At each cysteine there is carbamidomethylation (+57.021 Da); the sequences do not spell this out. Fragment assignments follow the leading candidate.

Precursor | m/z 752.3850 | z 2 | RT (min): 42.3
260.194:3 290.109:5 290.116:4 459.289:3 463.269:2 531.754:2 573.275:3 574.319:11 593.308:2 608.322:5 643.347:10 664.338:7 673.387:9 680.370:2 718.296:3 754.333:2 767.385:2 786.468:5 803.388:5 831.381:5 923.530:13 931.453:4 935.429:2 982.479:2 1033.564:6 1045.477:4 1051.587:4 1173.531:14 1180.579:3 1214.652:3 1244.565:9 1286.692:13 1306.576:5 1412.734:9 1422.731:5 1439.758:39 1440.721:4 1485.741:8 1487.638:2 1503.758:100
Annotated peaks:
ion	m/z
y2	260.194
y4	459.289
y5	574.319
y6	673.387
y7	786.468
y8	923.530
y9	1051.587
y10	1214.652
y11 2+	643.347
b3	290.116
b6	718.296
b7	831.381
b9	1045.477
b10	1173.531
b11	1244.565
b7-CH4SO	767.385
b11-CH4SO	1180.579
a7	803.388
p	1503.758
Best candidate: M(+15.99)AAYQHLVDQAIK
Estimated probability: 99%
Mods: oxidation on M1
Calculated monoisotopic mass: 1502.7551 Da
Error: +0.2 ppm
Cleavages seen: 10 of 12
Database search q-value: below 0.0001
Residues the ladder does not order: M1-A2, I12-K13

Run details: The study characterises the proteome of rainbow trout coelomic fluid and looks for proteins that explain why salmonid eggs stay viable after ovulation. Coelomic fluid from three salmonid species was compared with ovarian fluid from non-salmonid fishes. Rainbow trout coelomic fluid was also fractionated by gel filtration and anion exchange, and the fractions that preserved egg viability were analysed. Peptides were generated by digestion with trypsin. Mass spectrometer: timsTOF Pro.